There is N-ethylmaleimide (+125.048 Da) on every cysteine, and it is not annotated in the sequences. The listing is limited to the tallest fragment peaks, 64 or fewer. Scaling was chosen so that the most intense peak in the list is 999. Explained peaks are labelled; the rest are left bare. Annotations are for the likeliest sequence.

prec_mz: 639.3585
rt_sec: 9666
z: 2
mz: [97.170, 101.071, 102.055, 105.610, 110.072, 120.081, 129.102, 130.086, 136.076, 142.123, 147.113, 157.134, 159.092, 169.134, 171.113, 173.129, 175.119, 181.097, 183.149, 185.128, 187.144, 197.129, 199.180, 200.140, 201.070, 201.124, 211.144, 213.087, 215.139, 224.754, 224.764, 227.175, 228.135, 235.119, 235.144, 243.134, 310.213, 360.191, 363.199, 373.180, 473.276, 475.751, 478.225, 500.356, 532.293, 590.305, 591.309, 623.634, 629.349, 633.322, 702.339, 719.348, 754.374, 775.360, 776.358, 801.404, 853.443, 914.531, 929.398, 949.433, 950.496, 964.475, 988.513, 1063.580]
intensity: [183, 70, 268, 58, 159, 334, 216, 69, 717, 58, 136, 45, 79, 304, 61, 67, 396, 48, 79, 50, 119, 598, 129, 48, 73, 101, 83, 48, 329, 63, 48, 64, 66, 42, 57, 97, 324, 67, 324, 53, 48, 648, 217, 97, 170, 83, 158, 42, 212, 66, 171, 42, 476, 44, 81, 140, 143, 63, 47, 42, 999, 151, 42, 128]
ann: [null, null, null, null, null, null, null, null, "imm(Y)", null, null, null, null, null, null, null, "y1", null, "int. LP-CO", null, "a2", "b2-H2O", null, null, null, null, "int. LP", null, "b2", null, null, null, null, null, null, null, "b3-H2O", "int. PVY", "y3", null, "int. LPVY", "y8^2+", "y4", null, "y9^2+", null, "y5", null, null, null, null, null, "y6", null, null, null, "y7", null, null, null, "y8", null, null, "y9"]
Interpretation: LTLPVYLN[Deamidated]STR (confidence 99%)
Modified residues: deamidation on N8; Molecular formula: C58H96N14O18; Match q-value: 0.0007; Protein match: Dynein heavy chain, cytoplasmic (Dhc64C, P37276); Taxon: Drosophila melanogaster; Observed mass: 1276.702 Da; Order not shown by the fragments: L1-T2, S9-T10

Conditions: The sample is from Drosophila melanogaster. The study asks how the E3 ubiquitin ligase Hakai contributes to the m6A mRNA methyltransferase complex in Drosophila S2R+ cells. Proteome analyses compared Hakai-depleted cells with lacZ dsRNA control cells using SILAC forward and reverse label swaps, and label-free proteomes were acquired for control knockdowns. Sample details: strain: S2R+; material: cells; genotype: control knockdown (lacZ dsRNA). Cleavage enzyme: trypsin. The mass spectrometer used was Q Exactive Plus, with HCD as the fragmentation method.